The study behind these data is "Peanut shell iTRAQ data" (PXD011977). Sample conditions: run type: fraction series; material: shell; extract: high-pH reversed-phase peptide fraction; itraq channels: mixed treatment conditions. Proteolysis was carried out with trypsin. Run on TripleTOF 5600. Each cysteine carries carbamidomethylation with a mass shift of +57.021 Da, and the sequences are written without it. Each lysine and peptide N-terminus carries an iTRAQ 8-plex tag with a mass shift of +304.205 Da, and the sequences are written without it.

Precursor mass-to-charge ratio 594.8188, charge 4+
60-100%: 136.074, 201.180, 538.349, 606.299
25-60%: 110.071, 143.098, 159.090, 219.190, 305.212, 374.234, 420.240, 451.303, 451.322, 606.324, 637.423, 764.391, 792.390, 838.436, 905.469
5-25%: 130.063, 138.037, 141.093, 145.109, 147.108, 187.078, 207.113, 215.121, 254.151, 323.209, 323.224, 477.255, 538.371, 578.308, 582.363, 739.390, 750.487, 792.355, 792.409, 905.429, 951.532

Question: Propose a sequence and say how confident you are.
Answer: DGEWLYADSDGIIVSK
Posterior probability: 0.99
Other contenders: none found

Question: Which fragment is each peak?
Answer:
136.074,imm(Y)
159.090,imm(W)
305.212,tag ion
420.240,b1
451.322,y1
477.255,b2
538.349,y2
578.308,a3
606.299,b3
637.423,y3
764.391,a4
792.390,b4
905.469,b5